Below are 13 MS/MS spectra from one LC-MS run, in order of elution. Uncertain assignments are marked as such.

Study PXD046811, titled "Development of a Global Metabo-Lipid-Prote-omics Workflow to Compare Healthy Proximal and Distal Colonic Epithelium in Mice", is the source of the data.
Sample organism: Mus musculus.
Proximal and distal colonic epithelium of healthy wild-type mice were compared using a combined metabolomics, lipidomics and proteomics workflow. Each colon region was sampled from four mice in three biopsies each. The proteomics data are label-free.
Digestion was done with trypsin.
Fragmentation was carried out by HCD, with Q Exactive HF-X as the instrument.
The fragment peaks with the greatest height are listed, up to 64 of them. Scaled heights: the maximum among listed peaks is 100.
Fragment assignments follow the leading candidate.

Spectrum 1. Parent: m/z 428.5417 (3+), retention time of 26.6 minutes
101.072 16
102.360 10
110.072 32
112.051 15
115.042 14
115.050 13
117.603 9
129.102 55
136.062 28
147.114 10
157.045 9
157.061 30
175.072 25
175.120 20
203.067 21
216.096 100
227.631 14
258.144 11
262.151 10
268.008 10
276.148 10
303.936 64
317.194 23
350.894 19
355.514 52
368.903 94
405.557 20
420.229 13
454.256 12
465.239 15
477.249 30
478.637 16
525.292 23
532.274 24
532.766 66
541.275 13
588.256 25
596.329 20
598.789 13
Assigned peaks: 175.12 -> y1; 317.19 -> y3; 454.26 -> y4; 227.63 -> y4(2+); 525.29 -> y5; 596.33 -> y6; 420.23 -> y8(2+); 477.25 -> y9(2+); 541.28 -> y10(2+); 598.79 -> y11(2+); 203.07 -> b2; 532.27 -> y10-18(2+); 532.77 -> y10-17(2+); 175.07 -> a2; 101.07 -> immonium Q; 110.07 -> immonium H
Candidates:
- SDQNDKAAHAAR, 99%
Chemical formula: C50H82N20O20
Species: Mus musculus

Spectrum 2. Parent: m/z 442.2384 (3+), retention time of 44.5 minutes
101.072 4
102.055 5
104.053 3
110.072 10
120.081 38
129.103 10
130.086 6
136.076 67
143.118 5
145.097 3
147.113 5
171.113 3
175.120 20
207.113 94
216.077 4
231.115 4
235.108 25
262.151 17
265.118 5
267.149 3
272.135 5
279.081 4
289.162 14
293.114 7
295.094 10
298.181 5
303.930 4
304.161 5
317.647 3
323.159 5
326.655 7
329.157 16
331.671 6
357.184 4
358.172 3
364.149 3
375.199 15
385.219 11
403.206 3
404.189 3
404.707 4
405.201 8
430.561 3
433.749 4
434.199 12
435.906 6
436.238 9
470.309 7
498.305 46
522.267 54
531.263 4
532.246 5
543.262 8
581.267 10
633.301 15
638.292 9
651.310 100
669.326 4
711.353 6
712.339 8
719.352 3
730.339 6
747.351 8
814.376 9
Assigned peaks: 175.12 -> y1; 289.16 -> y2; 404.19 -> y3; 532.25 -> y4; 633.30 -> y5; 730.34 -> y6; 272.14 -> b2; 385.22 -> b3; 498.31 -> b4; 298.18 -> b5(2+); 712.34 -> y6-18; 405.20 -> y7-18(2+); 470.31 -> a4; 436.24 -> p-18(3+); 101.07 -> immonium Q
Candidates:
- DRLLPPTQN(deam)NR, 85%
- DRLLPPTQ(deam)NNR, 5%
Chemical formula: C55H93N19O19
Species: Mus musculus

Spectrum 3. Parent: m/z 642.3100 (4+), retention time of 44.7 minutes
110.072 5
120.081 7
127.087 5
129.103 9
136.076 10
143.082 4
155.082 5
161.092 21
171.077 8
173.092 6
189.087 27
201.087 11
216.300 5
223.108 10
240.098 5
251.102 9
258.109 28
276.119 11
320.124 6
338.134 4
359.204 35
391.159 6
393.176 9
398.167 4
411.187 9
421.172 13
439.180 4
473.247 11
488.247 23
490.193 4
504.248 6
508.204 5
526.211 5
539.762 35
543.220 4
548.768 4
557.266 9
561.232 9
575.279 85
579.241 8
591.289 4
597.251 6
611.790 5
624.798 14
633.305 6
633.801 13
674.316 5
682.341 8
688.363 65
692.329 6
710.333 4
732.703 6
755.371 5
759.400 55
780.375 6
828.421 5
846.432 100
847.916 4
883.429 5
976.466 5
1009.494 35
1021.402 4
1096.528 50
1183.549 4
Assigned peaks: 591.29 -> y5; 755.37 -> y13(2+); 847.92 -> y15(2+); 883.43 -> y16(2+); 976.47 -> y18(2+); 201.09 -> b2; 129.10 -> y1-18; 597.25 -> b6-17; 173.09 -> a2; 120.08 -> immonium F
Candidates:
- AEVGQEGEAGQFDGEKVKDGQC(cam)VK at M+1, 70%

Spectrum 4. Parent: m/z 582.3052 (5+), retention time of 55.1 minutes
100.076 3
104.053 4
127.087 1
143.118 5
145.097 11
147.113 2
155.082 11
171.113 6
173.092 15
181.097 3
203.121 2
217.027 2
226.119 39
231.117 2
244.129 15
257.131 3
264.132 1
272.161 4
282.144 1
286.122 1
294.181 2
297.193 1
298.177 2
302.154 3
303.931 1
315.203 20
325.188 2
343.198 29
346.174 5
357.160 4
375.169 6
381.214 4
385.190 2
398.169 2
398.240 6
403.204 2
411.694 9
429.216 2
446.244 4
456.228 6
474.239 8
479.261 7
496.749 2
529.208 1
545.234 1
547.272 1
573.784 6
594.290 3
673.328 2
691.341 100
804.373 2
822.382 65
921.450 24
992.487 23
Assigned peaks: no ion series assigned
Candidates: no confident match

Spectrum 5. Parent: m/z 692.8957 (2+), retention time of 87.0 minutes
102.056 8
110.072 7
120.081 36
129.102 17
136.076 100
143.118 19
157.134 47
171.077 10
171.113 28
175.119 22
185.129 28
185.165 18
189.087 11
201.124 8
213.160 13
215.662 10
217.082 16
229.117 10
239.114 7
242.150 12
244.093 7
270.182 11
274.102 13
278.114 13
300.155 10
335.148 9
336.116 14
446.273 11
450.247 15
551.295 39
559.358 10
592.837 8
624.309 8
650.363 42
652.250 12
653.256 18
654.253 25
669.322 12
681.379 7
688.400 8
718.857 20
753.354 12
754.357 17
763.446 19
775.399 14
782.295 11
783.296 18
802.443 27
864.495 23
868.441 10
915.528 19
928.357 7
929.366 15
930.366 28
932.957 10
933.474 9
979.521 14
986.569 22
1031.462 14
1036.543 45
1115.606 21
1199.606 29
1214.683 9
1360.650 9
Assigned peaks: 175.12 -> y1; 915.53 -> y8; 986.57 -> y9; 1115.61 -> y10; 1214.68 -> y11; 171.11 -> b2; 270.18 -> b3; 143.12 -> a2; 102.06 -> immonium E
Candidates:
- LGVEAALIN(deam)TNLR, 45%
- LGVEAALINTN(deam)LR, 15%

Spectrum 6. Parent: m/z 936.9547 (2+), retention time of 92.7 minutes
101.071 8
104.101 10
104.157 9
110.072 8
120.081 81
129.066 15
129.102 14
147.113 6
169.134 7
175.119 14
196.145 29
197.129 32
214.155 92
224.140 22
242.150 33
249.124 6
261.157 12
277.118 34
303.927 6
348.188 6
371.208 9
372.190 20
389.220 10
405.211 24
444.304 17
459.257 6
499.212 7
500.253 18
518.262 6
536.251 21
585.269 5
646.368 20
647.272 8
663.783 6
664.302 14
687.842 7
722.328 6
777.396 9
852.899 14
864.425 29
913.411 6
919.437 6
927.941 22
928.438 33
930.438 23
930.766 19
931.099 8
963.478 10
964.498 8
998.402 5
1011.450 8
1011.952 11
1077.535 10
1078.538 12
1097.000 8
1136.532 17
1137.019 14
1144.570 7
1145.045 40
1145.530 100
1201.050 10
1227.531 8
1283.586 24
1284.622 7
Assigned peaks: 175.12 -> y1; 444.30 -> y3; 646.37 -> y5; 687.84 -> y11(2+); 852.90 -> y14(2+); 499.21 -> b5; 1227.53 -> b11; 927.94 -> p-18(2+); 928.44 -> p-17(2+)
Candidates:
- APSNEAWENLDSDIRR, 45%

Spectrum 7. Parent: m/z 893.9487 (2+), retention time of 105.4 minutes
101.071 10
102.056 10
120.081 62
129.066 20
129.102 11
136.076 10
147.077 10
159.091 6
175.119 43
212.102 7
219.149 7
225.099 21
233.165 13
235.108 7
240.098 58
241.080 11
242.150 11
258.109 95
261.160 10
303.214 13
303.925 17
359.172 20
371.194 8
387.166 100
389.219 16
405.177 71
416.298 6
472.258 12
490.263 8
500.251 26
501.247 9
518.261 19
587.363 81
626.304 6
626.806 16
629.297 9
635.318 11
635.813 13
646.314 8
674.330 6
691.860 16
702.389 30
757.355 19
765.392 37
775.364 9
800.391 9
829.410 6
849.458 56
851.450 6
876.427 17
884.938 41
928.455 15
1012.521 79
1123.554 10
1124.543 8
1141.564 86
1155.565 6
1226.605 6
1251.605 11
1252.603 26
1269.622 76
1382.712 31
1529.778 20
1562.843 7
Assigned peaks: 175.12 -> y1; 303.21 -> y2; 416.30 -> y3; 587.36 -> y5; 702.39 -> y6; 849.46 -> y7; 1012.52 -> y8; 1141.56 -> y9; 1269.62 -> y10; 635.32 -> y10(2+); 1382.71 -> y11; 691.86 -> y11(2+); 1529.78 -> y12; 765.39 -> y12(2+); 258.11 -> b2; 405.18 -> b3; 518.26 -> b4; 646.31 -> b5; 775.36 -> b6; 1123.55 -> y9-18; 1124.54 -> y9-17; 1251.61 -> y10-18; 1252.60 -> y10-17; 626.30 -> y10-18(2+); 626.81 -> y10-17(2+); 240.10 -> b2-18; 241.08 -> b2-17; 387.17 -> b3-18; 500.25 -> b4-18; 629.30 -> b5-17; 757.36 -> b6-18; 102.06 -> a1; 490.26 -> a4; 884.94 -> p-18(2+); 233.17 -> int FL-28; 242.15 -> int LQ; 261.16 -> int FL; 371.19 -> int LQE; 389.22 -> int QFL; 101.07 -> immonium Q; 120.08 -> immonium F; 136.08 -> immonium Y
Candidates:
- EQFLQEYFDGNLKR, 90%
Chemical formula: C81H119N21O25
Species: Mus musculus

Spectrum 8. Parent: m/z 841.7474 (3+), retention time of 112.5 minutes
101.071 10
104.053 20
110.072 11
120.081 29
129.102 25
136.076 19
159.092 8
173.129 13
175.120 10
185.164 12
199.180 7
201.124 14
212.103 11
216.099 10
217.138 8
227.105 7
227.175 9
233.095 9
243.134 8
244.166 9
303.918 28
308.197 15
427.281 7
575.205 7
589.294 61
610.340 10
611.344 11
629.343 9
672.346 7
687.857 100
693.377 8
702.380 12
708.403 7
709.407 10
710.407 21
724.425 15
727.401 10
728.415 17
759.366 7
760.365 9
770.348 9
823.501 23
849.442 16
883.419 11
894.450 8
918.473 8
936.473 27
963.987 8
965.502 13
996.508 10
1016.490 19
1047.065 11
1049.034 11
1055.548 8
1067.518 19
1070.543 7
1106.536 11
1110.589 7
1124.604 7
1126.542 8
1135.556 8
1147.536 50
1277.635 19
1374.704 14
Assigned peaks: 175.12 -> y1; 589.29 -> y5; 702.38 -> y6; 849.44 -> y7; 936.47 -> y8; 1067.52 -> y9; 1277.64 -> y11; 1374.70 -> y12; 687.86 -> y12(2+); 759.37 -> b6; 1016.49 -> b9; 1147.54 -> b10; 918.47 -> y8-18; 173.13 -> int LS-28; 201.12 -> int LS; 227.11 -> int PE; 308.20 -> int PPL; 104.05 -> immonium M; 120.08 -> immonium F; 760.37 -> b6 M+1
Candidates:
- KLC(cam)PEMLSGMPPLMSFIPESTR at M+2, 90%
Chemical formula: C110H181N27O32S4
Species: Mus musculus

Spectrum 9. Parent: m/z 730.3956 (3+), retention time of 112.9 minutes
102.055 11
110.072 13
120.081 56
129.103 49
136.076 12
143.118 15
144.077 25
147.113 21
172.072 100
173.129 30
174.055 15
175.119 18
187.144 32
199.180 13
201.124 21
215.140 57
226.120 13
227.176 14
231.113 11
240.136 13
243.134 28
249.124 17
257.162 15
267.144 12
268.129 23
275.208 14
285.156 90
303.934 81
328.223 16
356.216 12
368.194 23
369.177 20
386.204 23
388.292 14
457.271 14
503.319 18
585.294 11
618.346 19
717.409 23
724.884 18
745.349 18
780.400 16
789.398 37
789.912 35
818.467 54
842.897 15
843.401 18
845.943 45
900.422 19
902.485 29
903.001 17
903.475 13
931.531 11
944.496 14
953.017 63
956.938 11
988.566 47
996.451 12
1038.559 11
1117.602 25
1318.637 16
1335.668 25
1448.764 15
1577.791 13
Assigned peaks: 147.11 -> y1; 275.21 -> y2; 388.29 -> y3; 503.32 -> y4; 618.35 -> y5; 717.41 -> y6; 818.47 -> y7; 988.57 -> y9; 1117.60 -> y10; 1335.67 -> y11; 1448.76 -> y12; 724.88 -> y12(2+); 1577.79 -> y13; 789.40 -> y13(2+); 845.94 -> y14(2+); 902.49 -> y15(2+); 953.02 -> y16(2+); 172.07 -> b2; 285.16 -> b3; 386.20 -> b4; 129.10 -> y1-18; 457.27 -> y8-18(2+); 1318.64 -> y11-17; 780.40 -> y13-18(2+); 944.50 -> y16-17(2+); 267.14 -> b3-18; 268.13 -> b3-17; 368.19 -> b4-18; 369.18 -> b4-17; 144.08 -> a2; 257.16 -> a3; 173.13 -> int TV-28; 187.14 -> int LT-28; 199.18 -> int LI-28; 201.12 -> int TV; 215.14 -> int LT; 227.18 -> int LI; 243.13 -> int IE; 328.22 -> int LTL; 356.22 -> int LIE; 102.06 -> immonium E
Candidates:
- NGLTLIELW(diox)EGLTVDDIKK, 90%
Chemical formula: C98H161N23O33
Species: Mus musculus

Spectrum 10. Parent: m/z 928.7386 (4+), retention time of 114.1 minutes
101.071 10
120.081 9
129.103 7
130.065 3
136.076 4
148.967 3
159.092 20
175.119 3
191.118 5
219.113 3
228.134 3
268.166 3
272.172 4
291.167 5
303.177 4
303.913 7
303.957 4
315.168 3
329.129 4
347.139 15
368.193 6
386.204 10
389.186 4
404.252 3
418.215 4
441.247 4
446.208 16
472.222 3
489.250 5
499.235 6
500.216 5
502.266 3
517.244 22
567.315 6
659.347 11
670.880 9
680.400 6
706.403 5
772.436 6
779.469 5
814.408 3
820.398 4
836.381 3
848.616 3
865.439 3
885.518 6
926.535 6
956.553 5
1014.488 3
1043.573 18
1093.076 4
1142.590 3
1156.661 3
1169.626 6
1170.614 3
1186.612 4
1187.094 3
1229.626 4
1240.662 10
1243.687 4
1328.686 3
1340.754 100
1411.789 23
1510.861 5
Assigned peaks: 291.17 -> y3; 404.25 -> y4; 567.32 -> y5; 680.40 -> y6; 779.47 -> y7; 926.54 -> y8; 1169.63 -> y10; 1240.66 -> y11; 219.11 -> b2; 1142.59 -> b10; 1093.08 -> b21(2+); 1328.69 -> b25(2+); 129.10 -> y1-18; 389.19 -> b4-18; 502.27 -> b5-18; 191.12 -> a2; 472.22 -> int WVAD; 101.07 -> immonium Q; 120.08 -> immonium F; 136.08 -> immonium Y; 159.09 -> immonium W
Candidates:
- AFTSISLYMKPPPKPAEPTGAWVADQFVLYLGSK at M+2, 90%
Chemical formula: C176H265N39O47S
Species: Mus musculus

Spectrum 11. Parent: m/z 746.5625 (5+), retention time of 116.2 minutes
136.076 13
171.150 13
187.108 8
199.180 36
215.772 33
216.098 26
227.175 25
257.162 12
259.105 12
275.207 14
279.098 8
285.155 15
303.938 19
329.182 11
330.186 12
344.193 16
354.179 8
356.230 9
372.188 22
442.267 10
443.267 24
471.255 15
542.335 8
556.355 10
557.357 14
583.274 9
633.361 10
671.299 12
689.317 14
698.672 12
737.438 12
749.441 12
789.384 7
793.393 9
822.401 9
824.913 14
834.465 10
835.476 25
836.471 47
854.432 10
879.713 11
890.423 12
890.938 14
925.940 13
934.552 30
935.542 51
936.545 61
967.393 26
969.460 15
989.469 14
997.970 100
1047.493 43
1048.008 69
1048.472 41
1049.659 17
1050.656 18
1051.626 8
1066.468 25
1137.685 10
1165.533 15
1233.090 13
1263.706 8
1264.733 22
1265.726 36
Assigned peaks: 275.21 -> y2; 789.38 -> y13(2+); 824.91 -> y14(2+); 890.42 -> y15(2+); 925.94 -> y16(2+); 969.46 -> y17(2+); 997.97 -> y18(2+); 1047.49 -> y19(2+); 698.67 -> y19(3+); 793.39 -> y23(3+); 1233.09 -> y24(2+); 822.40 -> y24(3+); 216.10 -> b3; 689.32 -> b8; 967.39 -> b10; 1066.47 -> b11; 1165.53 -> b12; 187.11 -> y3-17(2+); 671.30 -> b8-18; 259.11 -> int SGGG; 285.16 -> int GGGL; 136.08 -> immonium Y
Candidates:
- AGSSADTVYDVVVSGGGLVGSAMAC(cam)ALGHDIHFHDKK, 90%
Chemical formula: C160H250N46O53S2
Species: Mus musculus

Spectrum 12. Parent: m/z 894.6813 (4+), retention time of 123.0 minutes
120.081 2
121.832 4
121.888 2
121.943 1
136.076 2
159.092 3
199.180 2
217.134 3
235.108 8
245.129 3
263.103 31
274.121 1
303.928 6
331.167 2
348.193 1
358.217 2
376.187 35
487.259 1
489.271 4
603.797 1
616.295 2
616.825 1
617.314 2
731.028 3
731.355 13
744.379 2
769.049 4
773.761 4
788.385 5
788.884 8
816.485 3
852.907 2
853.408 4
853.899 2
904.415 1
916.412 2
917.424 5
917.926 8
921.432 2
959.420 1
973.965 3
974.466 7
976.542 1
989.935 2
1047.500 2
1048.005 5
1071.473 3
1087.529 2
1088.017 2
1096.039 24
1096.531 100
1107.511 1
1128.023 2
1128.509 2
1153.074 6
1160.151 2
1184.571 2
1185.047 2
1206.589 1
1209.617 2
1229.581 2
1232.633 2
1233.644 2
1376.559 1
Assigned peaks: 744.38 -> y6; 904.42 -> y7; 1229.58 -> y10; 916.41 -> y15(2+); 989.94 -> y16(2+); 1071.47 -> y17(2+); 1128.02 -> y18(2+); 1184.57 -> y19(2+); 921.43 -> b8; 1107.51 -> b9; 1206.59 -> b10; 603.80 -> b10(2+); 120.08 -> immonium F; 136.08 -> immonium Y; 159.09 -> immonium W
Candidates:
- TDKDYLGQWVLIYFGFTHC(cam)PDIC(cam)PEELEK at M+2, 90%
Chemical formula: C164H237N37O49S2
Species: Mus musculus

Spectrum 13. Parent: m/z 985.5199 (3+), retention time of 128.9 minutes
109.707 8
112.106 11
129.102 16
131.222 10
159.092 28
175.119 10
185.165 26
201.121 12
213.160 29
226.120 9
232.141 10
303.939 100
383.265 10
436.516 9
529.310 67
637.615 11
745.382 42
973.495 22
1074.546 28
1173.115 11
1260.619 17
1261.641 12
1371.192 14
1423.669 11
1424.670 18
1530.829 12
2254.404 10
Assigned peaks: 175.12 -> y1; 232.14 -> y2; 529.31 -> y5; 745.38 -> y7; 973.50 -> y9; 1074.55 -> y10; 1260.62 -> y11; 1423.67 -> y12; 213.16 -> b2; 383.27 -> b4; 185.17 -> a2; 201.12 -> int IS; 159.09 -> immonium W; 1424.67 -> y12 M+1
Candidates:
- VIIGLAFDC(cam)VDKVVYWTDISEPSIGR at M+2, 90%
Chemical formula: C135H210N32O40S
Species: Mus musculus